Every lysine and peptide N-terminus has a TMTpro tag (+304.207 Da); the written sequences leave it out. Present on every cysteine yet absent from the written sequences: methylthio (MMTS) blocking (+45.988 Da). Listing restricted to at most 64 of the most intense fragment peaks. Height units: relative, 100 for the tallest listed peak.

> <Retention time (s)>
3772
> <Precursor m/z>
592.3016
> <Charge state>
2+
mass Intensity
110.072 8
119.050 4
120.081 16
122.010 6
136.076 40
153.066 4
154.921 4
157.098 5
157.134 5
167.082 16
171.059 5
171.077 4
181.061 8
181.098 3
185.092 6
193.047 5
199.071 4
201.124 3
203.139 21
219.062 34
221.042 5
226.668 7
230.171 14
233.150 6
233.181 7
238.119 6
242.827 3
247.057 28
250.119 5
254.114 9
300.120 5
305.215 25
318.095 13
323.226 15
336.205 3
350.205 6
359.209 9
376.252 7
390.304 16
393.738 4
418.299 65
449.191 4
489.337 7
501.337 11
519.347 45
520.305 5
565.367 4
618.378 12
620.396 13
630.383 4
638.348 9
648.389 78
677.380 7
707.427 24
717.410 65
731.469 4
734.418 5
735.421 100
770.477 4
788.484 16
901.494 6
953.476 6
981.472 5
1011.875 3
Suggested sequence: LTESPCAL
Match confidence: high
Modified residues: only the fixed ones
Error: -5.3 ppm
Intensity explained: 66%
Backbone bonds with an ion: 5 of 7
From protein: Endoplasmin (HSP90B1, P14625)
Residues: 640-647
Protein's organism: Homo sapiens
Neutral mass: 1182.589 Da
Order not shown by the fragments: P5-C6, A7-L8
Explained peaks:
735.421 → b4
648.389 → b3
717.410 → b4-H2O
418.299 → b1
519.347 → b2
219.062 → int(PC-CO)
247.057 → int(PC)
305.215 → cleaved tag
707.427 → a4
203.139 → y2
167.082 → int(SP-H2O)
390.304 → a1
318.095 → int(PCA)
620.396 → a3
501.337 → b2-H2O
185.092 → int(SP)
953.476 → a6
981.472 → b6
157.098 → int(SP-CO)
193.047 → int(CA-CO)
221.042 → int(CA)
630.383 → b3-H2O
449.191 → y4

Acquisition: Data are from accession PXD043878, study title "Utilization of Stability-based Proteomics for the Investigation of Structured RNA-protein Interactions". The sample originates from Homo sapiens. Conditions of this sample: strain: LNCaP; material: nuclear lysate. Protease: trypsin. Fragmentation: HCD; instrument: Orbitrap Exploris 480.